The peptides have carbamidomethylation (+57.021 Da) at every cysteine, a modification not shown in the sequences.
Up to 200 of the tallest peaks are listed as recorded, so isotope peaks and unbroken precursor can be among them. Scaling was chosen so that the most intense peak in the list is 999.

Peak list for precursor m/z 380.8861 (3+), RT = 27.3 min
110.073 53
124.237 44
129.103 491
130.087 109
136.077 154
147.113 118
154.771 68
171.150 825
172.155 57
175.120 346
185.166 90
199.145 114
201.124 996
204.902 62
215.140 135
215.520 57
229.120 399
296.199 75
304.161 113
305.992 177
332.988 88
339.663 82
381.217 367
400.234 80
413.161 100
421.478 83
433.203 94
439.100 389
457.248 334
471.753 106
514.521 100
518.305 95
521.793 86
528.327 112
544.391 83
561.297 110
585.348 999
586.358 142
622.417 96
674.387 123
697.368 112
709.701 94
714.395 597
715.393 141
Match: (ac)-IDREGKPRK 0.45
Neutral mass: 1139.636 Da
Peak annotations: y1 at 147.113 | y1-H2O at 129.103 | y1-NH3 at 130.087

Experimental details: Taxon: Homo sapiens. Digestion of the proteins employed trypsin. Frag. method: HCD.